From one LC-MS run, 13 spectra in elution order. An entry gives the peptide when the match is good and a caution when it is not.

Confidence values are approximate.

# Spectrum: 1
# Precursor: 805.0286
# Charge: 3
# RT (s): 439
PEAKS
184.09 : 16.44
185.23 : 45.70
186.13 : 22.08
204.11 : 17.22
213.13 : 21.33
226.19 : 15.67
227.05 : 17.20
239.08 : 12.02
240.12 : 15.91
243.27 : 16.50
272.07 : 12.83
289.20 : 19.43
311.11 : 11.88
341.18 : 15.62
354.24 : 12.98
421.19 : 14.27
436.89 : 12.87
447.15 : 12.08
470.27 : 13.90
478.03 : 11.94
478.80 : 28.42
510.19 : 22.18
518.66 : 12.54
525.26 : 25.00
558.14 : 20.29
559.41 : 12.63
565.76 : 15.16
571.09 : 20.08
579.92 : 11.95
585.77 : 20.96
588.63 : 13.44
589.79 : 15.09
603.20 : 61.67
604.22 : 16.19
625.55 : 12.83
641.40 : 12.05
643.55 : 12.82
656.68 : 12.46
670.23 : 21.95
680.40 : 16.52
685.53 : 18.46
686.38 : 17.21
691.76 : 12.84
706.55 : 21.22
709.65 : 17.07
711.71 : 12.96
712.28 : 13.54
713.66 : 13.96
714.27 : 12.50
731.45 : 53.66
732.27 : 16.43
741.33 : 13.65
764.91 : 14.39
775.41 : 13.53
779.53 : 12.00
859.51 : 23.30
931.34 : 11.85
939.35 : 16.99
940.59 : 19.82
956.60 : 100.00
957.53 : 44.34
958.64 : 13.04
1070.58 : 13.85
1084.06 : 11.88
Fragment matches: 185.23 = a2, 213.13 = b2, 289.20 = y2, 341.18 = b3, 603.20 = y5, 604.22 = y5 iso1, 731.45 = y6, 732.27 = y6 iso1, 859.51 = y7, 956.60 = y8, 957.53 = y8 iso1, 1070.58 = y9
Peptide call: LVQNNSNEDSQNNPQQGQENR, 0.90
Share of listed intensity explained: 35%
Protein: Ubiquilin-like protein (410054, A0A7M7GRK2)
Protein's organism: Apis mellifera

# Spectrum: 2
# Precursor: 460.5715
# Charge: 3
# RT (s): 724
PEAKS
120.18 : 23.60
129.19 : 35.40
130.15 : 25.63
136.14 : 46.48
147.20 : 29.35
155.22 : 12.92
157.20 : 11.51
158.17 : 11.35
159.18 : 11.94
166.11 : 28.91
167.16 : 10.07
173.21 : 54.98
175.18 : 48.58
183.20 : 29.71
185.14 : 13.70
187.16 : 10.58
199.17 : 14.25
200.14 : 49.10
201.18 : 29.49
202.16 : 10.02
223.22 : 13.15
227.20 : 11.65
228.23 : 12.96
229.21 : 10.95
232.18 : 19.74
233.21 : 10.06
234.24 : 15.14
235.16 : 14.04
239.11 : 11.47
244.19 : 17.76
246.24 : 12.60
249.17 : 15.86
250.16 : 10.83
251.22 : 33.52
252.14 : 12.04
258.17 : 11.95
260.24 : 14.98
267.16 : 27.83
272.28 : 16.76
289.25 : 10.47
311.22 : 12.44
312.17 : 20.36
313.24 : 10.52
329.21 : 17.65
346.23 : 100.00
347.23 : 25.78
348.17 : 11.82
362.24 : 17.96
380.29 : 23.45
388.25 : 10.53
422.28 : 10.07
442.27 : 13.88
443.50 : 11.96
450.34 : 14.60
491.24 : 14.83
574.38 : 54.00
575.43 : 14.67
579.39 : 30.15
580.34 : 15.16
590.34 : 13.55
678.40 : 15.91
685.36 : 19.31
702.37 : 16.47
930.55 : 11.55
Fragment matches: 157.20 = y1-H2O or b3++, 175.18 = y1, 200.14 = b2, 289.25 = y2, 329.21 = y3-NH3, 346.23 = y3, 422.28 = a4, 442.27 = y4-NH3, 450.34 = b4, 574.38 = y5, 575.43 = y5 iso1, 579.39 = b5, 580.34 = b5 iso1, 678.40 = b6, 702.37 = y6, 930.55 = y8
Peptide call: AQIHEVQDLGNR, 0.99
Share of listed intensity explained: 33%
Protein: Lon protease homolog, mitochondrial (409459, A0A7M7IKX3)
Protein's organism: Apis mellifera

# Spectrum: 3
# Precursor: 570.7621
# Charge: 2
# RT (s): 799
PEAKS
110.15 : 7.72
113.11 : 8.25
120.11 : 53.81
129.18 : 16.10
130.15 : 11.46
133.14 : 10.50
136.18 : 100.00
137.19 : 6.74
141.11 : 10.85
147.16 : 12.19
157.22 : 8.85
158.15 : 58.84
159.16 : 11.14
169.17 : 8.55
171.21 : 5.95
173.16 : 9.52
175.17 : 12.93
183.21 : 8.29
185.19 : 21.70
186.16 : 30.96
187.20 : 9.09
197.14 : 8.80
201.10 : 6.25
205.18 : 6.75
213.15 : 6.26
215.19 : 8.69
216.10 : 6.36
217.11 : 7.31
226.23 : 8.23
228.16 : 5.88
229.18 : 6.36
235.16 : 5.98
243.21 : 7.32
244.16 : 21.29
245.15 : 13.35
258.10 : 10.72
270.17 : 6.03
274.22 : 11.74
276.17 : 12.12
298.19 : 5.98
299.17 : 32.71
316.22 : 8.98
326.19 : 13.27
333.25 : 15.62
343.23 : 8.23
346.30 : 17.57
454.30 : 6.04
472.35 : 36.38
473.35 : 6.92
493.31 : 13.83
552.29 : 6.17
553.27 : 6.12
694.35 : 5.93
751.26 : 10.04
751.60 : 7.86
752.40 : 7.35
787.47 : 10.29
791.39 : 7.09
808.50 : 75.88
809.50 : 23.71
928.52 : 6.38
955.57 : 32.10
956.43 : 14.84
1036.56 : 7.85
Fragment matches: 120.11 = immonium F, 157.22 = y1-H2O, 158.15 = a2, 169.17 = b2-NH3, 175.17 = y1, 186.16 = b2, 215.19 = y2-NH3, 316.22 = b3-NH3, 333.25 = b3, 346.30 = y4, 493.31 = y5, 694.35 = y7, 791.39 = y9-NH3, 808.50 = y9, 809.50 = y9 iso1, 955.57 = y10, 956.43 = y10 iso1
Peptide call: NAFGGSNFGGGR, 0.99
Share of listed intensity explained: 41%
Protein: Heterogeneous nuclear ribonucleoprotein M isoform X1 (LOC411969, A0A7M7GYP7)
Protein's organism: Apis mellifera

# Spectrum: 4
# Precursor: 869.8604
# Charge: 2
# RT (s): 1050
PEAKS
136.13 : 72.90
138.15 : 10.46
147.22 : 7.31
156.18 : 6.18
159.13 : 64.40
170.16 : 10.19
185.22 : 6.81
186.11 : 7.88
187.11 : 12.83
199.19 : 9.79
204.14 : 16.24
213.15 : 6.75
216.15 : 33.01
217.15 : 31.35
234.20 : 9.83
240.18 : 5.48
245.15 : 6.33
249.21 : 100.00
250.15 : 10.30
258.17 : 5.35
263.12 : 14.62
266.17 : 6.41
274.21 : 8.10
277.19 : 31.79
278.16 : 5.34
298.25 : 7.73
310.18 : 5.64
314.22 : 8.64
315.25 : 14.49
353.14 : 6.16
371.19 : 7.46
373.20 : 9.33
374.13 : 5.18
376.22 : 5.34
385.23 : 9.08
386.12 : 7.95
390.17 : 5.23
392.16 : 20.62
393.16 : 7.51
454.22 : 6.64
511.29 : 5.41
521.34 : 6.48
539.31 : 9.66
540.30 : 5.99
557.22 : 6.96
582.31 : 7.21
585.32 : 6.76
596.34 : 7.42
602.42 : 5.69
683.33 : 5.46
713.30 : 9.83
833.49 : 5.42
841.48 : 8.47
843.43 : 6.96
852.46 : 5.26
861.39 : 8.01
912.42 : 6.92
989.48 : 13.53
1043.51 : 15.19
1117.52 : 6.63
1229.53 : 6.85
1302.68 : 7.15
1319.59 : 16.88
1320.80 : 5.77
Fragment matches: 159.13 = immonium W, 216.15 = y2-H2O, 234.20 = y2, 249.21 = a2, 277.19 = b2, 390.17 = b3-H2O, 833.49 = a7, 843.43 = b7-H2O, 989.48 = b8, 1117.52 = b9, 1302.68 = b11-NH3, 1319.59 = b11
Peptide call: YIMDNSHQQSDWQS, 0.99
Share of listed intensity explained: 37%

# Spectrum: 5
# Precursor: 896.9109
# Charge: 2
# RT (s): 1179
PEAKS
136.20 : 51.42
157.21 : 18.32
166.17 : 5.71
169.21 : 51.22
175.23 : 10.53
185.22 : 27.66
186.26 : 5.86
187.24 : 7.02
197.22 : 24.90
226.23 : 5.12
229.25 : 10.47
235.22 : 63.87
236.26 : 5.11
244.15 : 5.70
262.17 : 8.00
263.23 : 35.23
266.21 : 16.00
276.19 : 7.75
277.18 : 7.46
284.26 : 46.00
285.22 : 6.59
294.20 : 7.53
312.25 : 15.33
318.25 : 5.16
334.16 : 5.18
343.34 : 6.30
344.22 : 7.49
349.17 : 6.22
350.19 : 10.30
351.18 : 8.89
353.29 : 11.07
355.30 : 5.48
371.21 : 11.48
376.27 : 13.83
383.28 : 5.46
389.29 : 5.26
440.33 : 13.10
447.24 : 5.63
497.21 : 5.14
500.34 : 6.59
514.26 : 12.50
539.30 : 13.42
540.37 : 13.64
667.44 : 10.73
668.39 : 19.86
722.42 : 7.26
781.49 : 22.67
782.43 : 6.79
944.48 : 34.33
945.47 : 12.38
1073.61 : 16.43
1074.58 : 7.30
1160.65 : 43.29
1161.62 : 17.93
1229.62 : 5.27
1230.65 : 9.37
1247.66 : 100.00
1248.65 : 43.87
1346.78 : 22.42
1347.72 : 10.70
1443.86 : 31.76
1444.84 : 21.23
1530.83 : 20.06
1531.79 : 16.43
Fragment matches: 157.21 = y1-H2O, 175.23 = y1, 235.22 = a2, 262.17 = y2, 263.23 = b2, 350.19 = b3, 376.27 = y3, 447.24 = b4, 539.30 = y4, 667.44 = y5, 722.42 = y12++, 781.49 = y6, 782.43 = y6 iso1, 944.48 = y7, 945.47 = y7 iso1, 1073.61 = y8, 1074.58 = y8 iso1, 1160.65 = y9, 1161.62 = y9 iso1, 1229.62 = y10-H2O, 1230.65 = y10-NH3, 1247.66 = y10, 1248.65 = y10 iso1, 1346.78 = y11, 1347.72 = y11 iso1, 1443.86 = y12, 1444.84 = y12 iso1, 1530.83 = y13
Peptide call: YVSPVSSEYNQYNSR, 0.99
Share of listed intensity explained: 57%
Protein: Hexamerin 70a (Hex70a, A0A8U0WQF3)
Protein's organism: Apis mellifera

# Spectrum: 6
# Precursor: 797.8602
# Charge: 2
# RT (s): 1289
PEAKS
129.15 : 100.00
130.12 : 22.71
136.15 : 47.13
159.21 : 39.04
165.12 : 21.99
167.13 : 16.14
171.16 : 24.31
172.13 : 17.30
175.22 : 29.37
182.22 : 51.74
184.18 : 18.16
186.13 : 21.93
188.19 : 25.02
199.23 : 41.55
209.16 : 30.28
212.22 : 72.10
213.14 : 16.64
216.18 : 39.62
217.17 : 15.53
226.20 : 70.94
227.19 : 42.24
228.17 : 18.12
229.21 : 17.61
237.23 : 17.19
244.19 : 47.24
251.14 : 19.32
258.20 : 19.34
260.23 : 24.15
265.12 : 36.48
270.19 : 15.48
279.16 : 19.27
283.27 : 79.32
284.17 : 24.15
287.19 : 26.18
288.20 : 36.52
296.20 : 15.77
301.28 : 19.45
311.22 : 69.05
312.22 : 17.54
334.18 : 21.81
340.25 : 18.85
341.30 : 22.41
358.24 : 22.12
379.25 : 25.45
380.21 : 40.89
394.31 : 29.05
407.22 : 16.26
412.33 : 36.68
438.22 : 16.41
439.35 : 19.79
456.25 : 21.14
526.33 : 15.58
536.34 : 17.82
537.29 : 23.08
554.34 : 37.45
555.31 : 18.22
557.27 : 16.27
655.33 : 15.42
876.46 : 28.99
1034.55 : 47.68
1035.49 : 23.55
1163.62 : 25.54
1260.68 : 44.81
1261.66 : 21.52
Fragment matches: 136.15 = immonium Y, 159.21 = immonium W, 182.22 = y1, 216.18 = a2, 226.20 = b2-H2O, 244.19 = b2, 283.27 = y2, 341.30 = b3, 379.25 = y3-H2O, 438.22 = b4-NH3, 526.33 = a5, 536.34 = b5-H2O, 537.29 = b5-NH3, 554.34 = b5, 555.31 = b5 iso1, 655.33 = b6
Peptide call: DKPNVTWNGDANTY, 0.90
Share of listed intensity explained: 30%
Protein: Protein D2 isoform X1 (408516, A0A7M7IWK8)
Protein's organism: Apis mellifera

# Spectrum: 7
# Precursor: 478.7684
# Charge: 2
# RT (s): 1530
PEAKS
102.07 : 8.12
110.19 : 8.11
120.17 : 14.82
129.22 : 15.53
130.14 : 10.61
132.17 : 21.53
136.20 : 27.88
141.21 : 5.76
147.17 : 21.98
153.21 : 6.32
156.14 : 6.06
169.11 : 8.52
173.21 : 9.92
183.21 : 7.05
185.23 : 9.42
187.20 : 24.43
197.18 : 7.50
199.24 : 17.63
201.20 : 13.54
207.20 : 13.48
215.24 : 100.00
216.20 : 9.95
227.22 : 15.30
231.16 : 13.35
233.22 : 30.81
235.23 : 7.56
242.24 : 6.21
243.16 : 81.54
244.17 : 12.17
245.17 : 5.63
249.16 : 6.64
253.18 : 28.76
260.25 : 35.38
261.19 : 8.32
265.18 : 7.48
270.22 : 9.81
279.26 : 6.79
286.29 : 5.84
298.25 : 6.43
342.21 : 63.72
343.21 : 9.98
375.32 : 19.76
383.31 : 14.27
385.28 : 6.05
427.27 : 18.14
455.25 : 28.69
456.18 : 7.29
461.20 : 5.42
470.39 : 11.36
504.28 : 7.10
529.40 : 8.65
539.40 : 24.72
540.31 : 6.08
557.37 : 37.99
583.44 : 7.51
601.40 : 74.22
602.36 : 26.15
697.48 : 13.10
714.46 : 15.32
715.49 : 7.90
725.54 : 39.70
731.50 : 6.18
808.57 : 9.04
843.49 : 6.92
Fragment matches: 129.22 = y1-H2O, 147.17 = y1, 215.24 = a2, 242.24 = y2-H2O, 243.16 = b2, 260.25 = y2, 375.32 = y3, 504.28 = y4, 583.44 = y5-H2O, 601.40 = y5, 602.36 = y5 iso1, 697.48 = b6, 714.46 = y6, 715.49 = y6 iso1, 843.49 = y7
Peptide call: IEIPEDLK, 0.99
Share of listed intensity explained: 39%
Protein: Hexamerin 70a (Hex70a, A0A8U0WQF3)
Protein's organism: Apis mellifera

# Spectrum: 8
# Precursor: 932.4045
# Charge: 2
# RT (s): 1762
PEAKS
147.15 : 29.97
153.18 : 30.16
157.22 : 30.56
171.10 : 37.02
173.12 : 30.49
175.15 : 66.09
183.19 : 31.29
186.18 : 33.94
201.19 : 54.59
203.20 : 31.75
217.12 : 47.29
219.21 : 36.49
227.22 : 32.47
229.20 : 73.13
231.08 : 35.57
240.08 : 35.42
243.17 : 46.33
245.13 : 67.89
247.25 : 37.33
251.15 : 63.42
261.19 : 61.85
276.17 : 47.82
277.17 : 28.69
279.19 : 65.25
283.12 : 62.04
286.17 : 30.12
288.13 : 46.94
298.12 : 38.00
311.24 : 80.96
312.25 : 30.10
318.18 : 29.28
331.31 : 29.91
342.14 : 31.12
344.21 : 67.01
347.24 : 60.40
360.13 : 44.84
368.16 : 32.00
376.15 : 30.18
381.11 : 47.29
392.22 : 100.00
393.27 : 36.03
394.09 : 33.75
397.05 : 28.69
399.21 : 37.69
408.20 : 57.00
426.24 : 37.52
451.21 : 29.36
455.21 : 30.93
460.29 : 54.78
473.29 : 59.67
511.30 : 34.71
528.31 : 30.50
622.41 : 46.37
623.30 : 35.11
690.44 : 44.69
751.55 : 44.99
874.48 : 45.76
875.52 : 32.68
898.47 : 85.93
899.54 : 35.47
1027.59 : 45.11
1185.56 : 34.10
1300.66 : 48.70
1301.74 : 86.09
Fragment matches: 175.15 = y1, 217.12 = b2, 288.13 = y2, 399.21 = b4-H2O, 451.21 = y3, 622.41 = y5, 751.55 = y6, 898.47 = y7, 899.54 = y7 iso1, 1027.59 = y8, 1185.56 = y10, 1300.66 = y11
Peptide call: ESLSM(+15.99)N(+0.98)GTEFEGNYLR, 0.80

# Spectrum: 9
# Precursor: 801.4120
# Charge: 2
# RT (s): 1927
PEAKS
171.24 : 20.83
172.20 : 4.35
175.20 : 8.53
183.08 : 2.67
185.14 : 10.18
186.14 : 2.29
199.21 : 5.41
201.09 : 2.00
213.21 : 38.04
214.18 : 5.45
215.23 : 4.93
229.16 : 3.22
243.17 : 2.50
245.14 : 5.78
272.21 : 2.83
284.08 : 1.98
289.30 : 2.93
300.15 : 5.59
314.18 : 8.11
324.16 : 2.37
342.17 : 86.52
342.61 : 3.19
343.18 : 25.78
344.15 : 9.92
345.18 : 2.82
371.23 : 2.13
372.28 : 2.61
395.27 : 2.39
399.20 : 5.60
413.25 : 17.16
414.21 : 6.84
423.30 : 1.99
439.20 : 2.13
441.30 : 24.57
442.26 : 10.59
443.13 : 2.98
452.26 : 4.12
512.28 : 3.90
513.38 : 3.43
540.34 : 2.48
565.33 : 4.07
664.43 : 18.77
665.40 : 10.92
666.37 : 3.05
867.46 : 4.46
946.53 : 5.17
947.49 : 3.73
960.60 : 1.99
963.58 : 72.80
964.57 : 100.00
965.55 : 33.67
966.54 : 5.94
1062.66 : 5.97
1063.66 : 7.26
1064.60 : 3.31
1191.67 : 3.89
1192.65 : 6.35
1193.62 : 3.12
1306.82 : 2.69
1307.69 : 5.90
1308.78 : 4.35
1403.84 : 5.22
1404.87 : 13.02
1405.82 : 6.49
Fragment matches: 171.24 = a2, 175.20 = y1, 199.21 = b2, 272.21 = y2-NH3, 289.30 = y2, 452.26 = y3, 512.28 = a5, 540.34 = b5, 565.33 = y4, 664.43 = y5, 946.53 = y8-NH3, 947.49 = y8-NH3 iso1, 963.58 = y8, 1062.66 = y9, 1191.67 = y10, 1306.82 = y11, 1403.84 = y12
Peptide call: VVPDEVPSDVLYNR, 0.99
Share of listed intensity explained: 25%
Protein: Hexamerin 70b (Hex70b, Q6J4Q1)
Protein's organism: Apis mellifera

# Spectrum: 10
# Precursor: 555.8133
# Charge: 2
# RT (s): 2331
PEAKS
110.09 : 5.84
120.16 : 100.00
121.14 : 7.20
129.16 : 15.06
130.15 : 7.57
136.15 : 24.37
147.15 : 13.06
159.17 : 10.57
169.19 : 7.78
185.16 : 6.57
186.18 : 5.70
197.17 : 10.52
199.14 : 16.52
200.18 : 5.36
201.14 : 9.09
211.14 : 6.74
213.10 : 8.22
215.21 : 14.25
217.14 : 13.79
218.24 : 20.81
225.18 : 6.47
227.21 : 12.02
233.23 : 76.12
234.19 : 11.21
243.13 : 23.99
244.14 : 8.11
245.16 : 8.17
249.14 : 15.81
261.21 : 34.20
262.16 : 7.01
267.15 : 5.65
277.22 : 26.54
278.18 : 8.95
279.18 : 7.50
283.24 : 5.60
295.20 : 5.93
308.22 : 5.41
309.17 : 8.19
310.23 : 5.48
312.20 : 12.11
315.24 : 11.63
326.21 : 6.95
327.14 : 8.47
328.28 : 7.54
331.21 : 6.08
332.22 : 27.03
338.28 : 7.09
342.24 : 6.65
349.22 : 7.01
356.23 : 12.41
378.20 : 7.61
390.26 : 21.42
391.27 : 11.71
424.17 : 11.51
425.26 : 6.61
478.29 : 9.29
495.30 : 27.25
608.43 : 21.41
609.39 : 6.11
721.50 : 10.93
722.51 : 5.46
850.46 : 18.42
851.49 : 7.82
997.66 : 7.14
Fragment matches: 120.16 = immonium F, 129.16 = y1-H2O, 136.15 = immonium Y, 147.15 = y1, 201.14 = y2-NH3, 218.24 = y2, 233.23 = a2, 243.13 = b2-H2O, 261.21 = b2, 315.24 = y3-NH3, 332.22 = y3, 390.26 = b3, 478.29 = y4-NH3, 495.30 = y4, 608.43 = y5, 609.39 = y5 iso1, 721.50 = y6, 722.51 = y6 iso1, 850.46 = y7, 851.49 = y7 iso1, 997.66 = y8
Peptide call: LFELLYNAK, 0.99
Share of listed intensity explained: 56%
Protein: Hexamerin 70c (Hex70c, A0A8U1C2Y4)
Protein's organism: Apis mellifera

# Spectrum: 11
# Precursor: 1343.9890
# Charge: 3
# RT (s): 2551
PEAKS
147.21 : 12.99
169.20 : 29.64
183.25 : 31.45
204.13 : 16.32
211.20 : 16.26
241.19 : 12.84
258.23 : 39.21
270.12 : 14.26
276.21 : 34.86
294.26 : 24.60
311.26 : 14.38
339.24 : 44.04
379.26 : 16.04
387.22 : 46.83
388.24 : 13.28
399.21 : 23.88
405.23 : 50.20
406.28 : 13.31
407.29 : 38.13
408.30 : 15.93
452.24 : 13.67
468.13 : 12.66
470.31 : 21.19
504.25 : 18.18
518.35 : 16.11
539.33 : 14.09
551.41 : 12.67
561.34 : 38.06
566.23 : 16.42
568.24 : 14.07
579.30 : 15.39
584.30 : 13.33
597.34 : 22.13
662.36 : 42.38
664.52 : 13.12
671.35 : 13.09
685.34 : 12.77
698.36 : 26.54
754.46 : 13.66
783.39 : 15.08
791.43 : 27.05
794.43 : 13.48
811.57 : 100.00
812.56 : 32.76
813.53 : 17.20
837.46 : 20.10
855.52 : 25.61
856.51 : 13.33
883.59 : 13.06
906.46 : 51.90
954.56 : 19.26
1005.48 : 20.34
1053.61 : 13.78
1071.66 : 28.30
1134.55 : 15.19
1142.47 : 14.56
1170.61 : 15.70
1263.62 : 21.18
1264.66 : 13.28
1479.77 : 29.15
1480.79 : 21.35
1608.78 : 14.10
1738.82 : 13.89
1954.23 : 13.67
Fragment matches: 147.21 = y1, 258.23 = b2-H2O or y2-H2O, 276.21 = y2 or b2, 387.22 = b3-H2O or y3-H2O, 405.23 = y3 or b3, 504.25 = y4, 561.34 = y5, 662.36 = y6, 698.36 = b6, 791.43 = y7, 794.43 = b7-NH3, 811.57 = b7, 812.56 = b7 iso1, 906.46 = y8, 1005.48 = y9, 1134.55 = y10, 1263.62 = y11, 1264.66 = y11 iso1, 1479.77 = y13, 1480.79 = y13 iso1, 1608.78 = y14
Peptide call: FKEPPVIPATEAGGSTTVVAPIQEESEEEVDETGVEEK at M+2, 0.90
Share of listed intensity explained: 46%
Protein: Nascent polypeptide-associated complex subunit alpha isoform X1 (551157, A0A7M7IKX1)
Protein's organism: Apis mellifera

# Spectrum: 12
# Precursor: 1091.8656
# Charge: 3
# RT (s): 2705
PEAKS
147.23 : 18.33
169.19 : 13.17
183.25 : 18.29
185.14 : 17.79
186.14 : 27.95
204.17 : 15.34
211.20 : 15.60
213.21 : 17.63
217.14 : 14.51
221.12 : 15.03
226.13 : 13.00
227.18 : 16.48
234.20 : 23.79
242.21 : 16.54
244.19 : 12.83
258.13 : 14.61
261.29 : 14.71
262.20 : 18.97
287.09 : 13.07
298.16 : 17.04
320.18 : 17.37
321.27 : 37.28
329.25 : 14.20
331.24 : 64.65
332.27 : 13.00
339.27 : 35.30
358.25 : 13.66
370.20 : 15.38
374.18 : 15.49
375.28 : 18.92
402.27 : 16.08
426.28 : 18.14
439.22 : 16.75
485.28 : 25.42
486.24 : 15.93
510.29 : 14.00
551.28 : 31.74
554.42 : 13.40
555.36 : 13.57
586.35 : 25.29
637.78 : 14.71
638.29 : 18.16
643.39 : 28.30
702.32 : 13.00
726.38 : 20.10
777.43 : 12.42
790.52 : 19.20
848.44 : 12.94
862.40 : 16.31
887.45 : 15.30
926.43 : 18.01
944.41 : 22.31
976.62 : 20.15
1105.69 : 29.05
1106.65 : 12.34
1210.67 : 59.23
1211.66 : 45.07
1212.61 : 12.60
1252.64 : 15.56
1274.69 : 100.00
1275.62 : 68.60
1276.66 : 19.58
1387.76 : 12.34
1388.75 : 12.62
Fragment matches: 147.23 = y1, 217.14 = y2-NH3, 226.13 = b2, 234.20 = y2, 321.27 = b3-H2O, 331.24 = y3, 339.27 = b3, 402.27 = y4, 551.28 = b5, 586.35 = y6, 643.39 = y7, 777.43 = b7, 790.52 = y8, 848.44 = b8, 976.62 = b9, 1105.69 = b10, 1106.65 = b10 iso1, 1252.64 = b11, 1274.69 = y13, 1275.62 = y13 iso1, 1387.76 = y14, 1388.75 = y14 iso1
Peptide call: KPIPDPEAQEFSTANFLLPSGQDM(+15.99)GPSAPSK at M+1, 0.98
Share of listed intensity explained: 45%
Protein: ATP-citrate synthase (550686, A0A7M7GSA8)
Protein's organism: Apis mellifera

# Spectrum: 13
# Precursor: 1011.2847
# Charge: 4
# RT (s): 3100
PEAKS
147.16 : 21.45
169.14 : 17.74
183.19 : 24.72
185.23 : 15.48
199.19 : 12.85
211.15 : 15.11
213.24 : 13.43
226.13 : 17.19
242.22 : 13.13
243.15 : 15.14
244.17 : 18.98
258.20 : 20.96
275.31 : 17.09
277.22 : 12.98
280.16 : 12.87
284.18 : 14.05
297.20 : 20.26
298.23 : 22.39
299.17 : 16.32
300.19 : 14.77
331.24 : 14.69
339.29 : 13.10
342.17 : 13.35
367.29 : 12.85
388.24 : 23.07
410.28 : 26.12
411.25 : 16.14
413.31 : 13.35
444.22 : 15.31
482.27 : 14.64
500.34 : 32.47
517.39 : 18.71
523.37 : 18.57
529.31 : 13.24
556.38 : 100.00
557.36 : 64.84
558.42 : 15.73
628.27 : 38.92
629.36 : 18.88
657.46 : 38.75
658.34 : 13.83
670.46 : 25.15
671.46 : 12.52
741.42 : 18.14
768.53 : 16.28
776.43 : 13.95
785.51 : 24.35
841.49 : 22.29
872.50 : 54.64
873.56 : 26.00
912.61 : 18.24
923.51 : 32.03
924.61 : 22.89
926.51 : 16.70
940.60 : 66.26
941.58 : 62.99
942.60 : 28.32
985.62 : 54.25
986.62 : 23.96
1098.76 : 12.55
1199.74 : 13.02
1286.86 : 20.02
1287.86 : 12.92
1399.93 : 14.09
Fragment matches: 147.16 = y1, 258.20 = y2-NH3, 275.31 = y2, 388.24 = y3, 444.22 = b4, 556.38 = y5, 657.46 = y6, 658.34 = y6 iso1, 670.46 = b6, 671.46 = b6 iso1, 768.53 = y7-NH3, 785.51 = y7, 841.49 = b8, 872.50 = y8, 873.56 = y8 iso1, 912.61 = a9, 923.51 = b9-NH3, 924.61 = b9-NH3 iso1, 940.60 = b9, 985.62 = y9, 986.62 = y9 iso1, 1098.76 = y10 or b21-H2O++, 1199.74 = y11, 1286.86 = y12, 1287.86 = y12 iso1, 1399.93 = y13
Peptide call: FPQALLNGVPLSSDQLNANSFEEAVLSTIISQTPALQK at M+1, 0.75; or FPQALLN(+0.98)GVPLSSDQLNANSFEEAVLSTIISQTPALQK, 0.10
A deamidated peptide is hard to tell from a heavier isotope of the unmodified one.
Protein: UDP-glucose:glycoprotein glucosyltransferase isoform X1 (LOC412198, A0A7M7ISX2)
Protein's organism: Apis mellifera

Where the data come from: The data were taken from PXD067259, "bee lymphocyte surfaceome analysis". The specimen is from Apis mellifera. The sample: material: hemocytes; extract: cell-surface tryptic shaving peptides. The digest was prepared with trypsin. MS instrument: Orbitrap Exploris 240 | fragmentation: HCD. Expect fragment mass errors of up to 0.5 m/z.